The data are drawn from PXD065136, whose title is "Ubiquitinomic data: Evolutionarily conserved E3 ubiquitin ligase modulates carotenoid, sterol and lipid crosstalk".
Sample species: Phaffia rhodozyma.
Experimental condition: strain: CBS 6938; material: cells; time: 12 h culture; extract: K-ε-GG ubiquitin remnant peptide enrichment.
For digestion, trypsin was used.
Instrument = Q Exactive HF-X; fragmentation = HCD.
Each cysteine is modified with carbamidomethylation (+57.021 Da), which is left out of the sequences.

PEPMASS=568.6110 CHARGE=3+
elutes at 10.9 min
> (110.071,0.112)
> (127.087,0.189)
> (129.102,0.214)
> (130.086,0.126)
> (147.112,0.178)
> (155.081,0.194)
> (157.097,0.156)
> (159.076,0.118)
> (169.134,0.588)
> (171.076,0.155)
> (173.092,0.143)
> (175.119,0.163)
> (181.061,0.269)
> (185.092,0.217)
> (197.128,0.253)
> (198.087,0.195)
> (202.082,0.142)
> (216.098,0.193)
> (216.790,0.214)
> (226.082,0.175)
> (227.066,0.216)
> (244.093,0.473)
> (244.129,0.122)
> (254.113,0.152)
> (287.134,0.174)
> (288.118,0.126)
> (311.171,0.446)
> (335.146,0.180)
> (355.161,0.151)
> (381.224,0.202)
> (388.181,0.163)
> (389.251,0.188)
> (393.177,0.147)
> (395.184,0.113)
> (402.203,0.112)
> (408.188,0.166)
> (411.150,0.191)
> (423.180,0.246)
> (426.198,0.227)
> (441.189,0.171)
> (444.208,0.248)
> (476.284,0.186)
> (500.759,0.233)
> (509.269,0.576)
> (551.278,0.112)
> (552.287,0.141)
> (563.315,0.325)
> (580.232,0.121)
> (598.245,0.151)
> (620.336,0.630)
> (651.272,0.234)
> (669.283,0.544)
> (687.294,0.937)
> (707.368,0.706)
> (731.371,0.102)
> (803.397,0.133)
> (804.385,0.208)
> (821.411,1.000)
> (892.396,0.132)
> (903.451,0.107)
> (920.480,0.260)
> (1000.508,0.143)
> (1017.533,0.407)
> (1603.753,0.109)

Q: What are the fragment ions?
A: 147.112 y_1 | 389.251 y_2 | 476.284 y_3 | 563.315 y_4 | 620.336 y_5 | 707.368 y_6 | 821.411 y_7 | 920.480 y_8 | 1017.533 y_9 | 509.269 y_9++ | 244.093 b_2 | 687.294 b_7 | 129.102 y_1-H2O | 130.086 y_1-NH3 | 803.397 y_7-H2O | 804.385 y_7-NH3 | 402.203 y_7-H2O++ | 903.451 y_8-NH3 | 1000.508 y_9-NH3 | 500.759 y_9-NH3++ | 226.082 b_2-H2O | 227.066 b_2-NH3 | 411.150 b_4-NH3 | 598.245 b_6-H2O | 669.283 b_7-H2O | 216.098 a_2 | 155.081 int TA-H2O | 157.097 int PS-CO | 169.134 int PV-CO | 173.092 int TA | 185.092 int PS | 197.128 int PV | 202.082 int NS | 311.171 int PVN | 444.208 int PSSTA

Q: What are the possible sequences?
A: QDPSSTAPVNSGSSK(+114.04)K
Conf.: 99%
Other candidates: none

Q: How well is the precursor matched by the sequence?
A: Referenced to the computed m/z of 568.6113, the error is -0.6 ppm.

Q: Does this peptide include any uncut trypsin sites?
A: Count: 0.